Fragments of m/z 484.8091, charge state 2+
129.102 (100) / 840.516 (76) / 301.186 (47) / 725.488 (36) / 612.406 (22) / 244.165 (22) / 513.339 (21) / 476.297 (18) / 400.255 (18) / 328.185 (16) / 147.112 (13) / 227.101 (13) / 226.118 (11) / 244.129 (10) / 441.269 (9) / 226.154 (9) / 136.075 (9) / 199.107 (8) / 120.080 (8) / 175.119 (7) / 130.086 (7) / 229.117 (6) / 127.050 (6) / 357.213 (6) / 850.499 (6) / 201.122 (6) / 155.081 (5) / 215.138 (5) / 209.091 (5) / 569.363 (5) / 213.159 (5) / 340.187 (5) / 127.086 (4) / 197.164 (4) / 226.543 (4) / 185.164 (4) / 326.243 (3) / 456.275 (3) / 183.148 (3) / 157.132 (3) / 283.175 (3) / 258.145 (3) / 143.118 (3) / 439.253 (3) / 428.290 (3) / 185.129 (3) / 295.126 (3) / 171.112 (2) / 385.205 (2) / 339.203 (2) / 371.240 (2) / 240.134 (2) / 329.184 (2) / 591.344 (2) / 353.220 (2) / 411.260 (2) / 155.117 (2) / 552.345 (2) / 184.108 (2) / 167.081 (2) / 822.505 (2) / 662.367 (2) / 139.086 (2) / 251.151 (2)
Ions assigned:
127.086,internal GP-CO
129.102,y_1-H2O
130.086,y_1-NH3
147.112,y_1
155.081,internal GP
185.164,internal LV-CO
201.122,internal DL-CO
213.159,internal LV
226.118,b_2-H2O
226.154,y_2-H2O
227.101,b_2-NH3
229.117,internal DL
244.129,b_2
244.165,y_2
283.175,y_3-H2O
301.186,y_3
326.243,internal LVL
328.185,internal DLV
339.203,b_3-H2O
340.187,b_3-NH3
357.213,b_3
400.255,y_4
439.253,b_4-NH3
441.269,internal DLVL
476.297,prec-NH3++
513.339,y_5
569.363,b_5
612.406,y_6
725.488,y_7
822.505,b_8
840.516,y_8
Sequence: KDLVLVGPK
Confidence: confident, 99%
Modified residues: none | Calculated mass: 967.6066 Da | Mass error: -3.1 ppm | Intensity explained: 81% | Protein: Protein translocase subunit SecD (secD, H9UE72) | Position in protein: 174-182 | Organism: Fervidobacterium pennivorans | Neutral mass: 967.604 Da

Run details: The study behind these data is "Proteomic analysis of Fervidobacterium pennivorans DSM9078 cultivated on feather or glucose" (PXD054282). Organism(s): Fervidobacterium pennivorans DSM 9078. Proteolytic enzyme: trypsin. MS used: Orbitrap Exploris 480.